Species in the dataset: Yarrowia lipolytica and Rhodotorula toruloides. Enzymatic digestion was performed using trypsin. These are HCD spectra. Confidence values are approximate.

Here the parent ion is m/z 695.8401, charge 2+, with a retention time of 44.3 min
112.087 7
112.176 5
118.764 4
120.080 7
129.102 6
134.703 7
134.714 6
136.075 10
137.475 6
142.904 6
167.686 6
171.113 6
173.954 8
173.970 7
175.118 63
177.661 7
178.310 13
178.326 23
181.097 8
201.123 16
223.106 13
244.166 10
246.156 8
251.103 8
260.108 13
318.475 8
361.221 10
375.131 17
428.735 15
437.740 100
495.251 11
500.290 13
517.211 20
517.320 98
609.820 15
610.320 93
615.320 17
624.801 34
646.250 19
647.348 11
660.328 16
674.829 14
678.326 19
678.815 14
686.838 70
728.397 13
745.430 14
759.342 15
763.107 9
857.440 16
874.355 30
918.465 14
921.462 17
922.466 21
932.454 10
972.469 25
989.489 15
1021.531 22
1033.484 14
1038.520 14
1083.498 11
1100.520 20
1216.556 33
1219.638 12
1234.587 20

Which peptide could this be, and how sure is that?
AAMQDELDSVRR (99%)

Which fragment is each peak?
y1 at 175.12 | y4 at 517.32 | y6 at 745.43 | y7^2 at 437.74 | y8 at 989.49 | y8^2 at 495.25 | y10^2 at 624.80 | y11^2 at 660.33 | b5 at 517.21 | b6 at 646.25 | b7 at 759.34 | b8 at 874.36 | b11 at 1216.56 | y4-17 at 500.29 | y5-17 at 615.32 | y6-17 at 728.40 | y7-17 at 857.44 | y7-18^2 at 428.74 | y8-17 at 972.47 | y9-17 at 1100.52 | parent-18^2 at 686.84 | internal MQ at 260.11 | internal MQD at 375.13 | immonium R-17 at 112.09